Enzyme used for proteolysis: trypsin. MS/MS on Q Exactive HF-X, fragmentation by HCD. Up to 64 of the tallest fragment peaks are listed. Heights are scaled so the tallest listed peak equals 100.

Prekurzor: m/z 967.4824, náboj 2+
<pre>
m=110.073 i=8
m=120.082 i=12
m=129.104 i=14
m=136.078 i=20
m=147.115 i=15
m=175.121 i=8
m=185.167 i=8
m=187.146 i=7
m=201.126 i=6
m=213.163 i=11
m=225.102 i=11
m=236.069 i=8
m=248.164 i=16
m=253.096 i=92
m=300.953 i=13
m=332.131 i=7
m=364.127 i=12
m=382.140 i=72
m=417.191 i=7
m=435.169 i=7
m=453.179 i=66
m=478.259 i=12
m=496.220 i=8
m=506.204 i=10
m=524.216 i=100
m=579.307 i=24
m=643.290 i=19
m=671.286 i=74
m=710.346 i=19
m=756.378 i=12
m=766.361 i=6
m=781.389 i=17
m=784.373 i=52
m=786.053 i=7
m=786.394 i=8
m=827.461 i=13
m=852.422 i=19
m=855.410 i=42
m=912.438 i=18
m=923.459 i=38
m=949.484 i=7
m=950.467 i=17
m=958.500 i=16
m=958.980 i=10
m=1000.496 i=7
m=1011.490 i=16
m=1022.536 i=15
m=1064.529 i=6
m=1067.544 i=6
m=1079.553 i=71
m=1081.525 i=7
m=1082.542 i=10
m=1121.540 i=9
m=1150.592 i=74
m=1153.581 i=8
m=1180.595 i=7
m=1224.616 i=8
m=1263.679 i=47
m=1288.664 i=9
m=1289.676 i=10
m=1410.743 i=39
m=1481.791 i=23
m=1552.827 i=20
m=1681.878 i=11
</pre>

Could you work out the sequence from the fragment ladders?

Neutral precursor mass: 1932.950 Da, from m/z 967.4824 at charge 2+.

Take water plus a proton (19.018) as the start and read the y series from the C-terminus:
y1 147.115: +128.097 = K
y2 248.164: +101.049 = T
y4 478.259: +230.095 = maybe E + T, or M + V; order not shown
y5 579.307: +101.048 = T
y6 710.346: +131.039 = M
y7 781.389: +71.043 = A
y8 852.422: +71.033 = A
y9 923.459: +71.037 = A
y10 1022.536: +99.077 = V
y11 1079.553: +57.017 = G
y12 1150.592: +71.039 = A
y13 1263.679: +113.087 = L/I
y14 1410.743: +147.064 = F
y15 1481.791: +71.048 = A
y16 1552.827: +71.036 = A
y17 1681.878: +129.051 = E
Mass difference, last y ion to MH+: 252.08 = maybe D + H; order not shown

Series: b; read from: N-terminus; start: a proton (1.007):
b2 253.096: +252.089 = maybe D + H; order not shown
b3 382.140: +129.044 = E
b4 453.179: +71.039 = A
b5 524.216: +71.037 = A
b6 671.286: +147.070 = F
b7 784.373: +113.087 = L/I
b8 855.410: +71.037 = A
b9 912.438: +57.028 = G
b11 1082.542: +170.104 = maybe A + V, or G + L/I; order not shown
b12 1153.581: +71.039 = A
b13 1224.616: +71.035 = A

The steps fix [252.089]EAAFLAGVAAAMT[230.095]TK, where a mass stands for residues that they leave open. Any L could be I.

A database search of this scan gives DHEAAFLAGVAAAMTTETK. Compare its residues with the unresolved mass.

252.089 Da is DH, whose residues add up to 252.086.
230.095 Da is TE, whose residues add up to 230.090.
Its calculated mass is 1932.925 Da, and the precursor gives 1932.950.

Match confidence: 99%
Fragment assignments: 147.115 = y1; 248.164 = y2; 478.259 = y4; 579.307 = y5; 710.346 = y6; 781.389 = y7; 852.422 = y8; 923.459 = y9; 1022.536 = y10; 1079.553 = y11; 1150.592 = y12; 1263.679 = y13; 1410.743 = y14; 1481.791 = y15; 1552.827 = y16; 1681.878 = y17; 253.096 = b2; 382.140 = b3; 453.179 = b4; 524.216 = b5; 671.286 = b6; 784.373 = b7; 855.410 = b8; 912.438 = b9; 1082.542 = b11; 1153.581 = b12; 1224.616 = b13; 129.104 = y1-H2O; 364.127 = b3-H2O; 435.169 = b4-H2O; 506.204 = b5-H2O; 766.361 = b7-H2O; 1064.529 = b11-H2O; 225.102 = a2; 496.220 = a5; 643.290 = a6; 756.378 = a7; 110.073 = immonium H; 120.082 = immonium F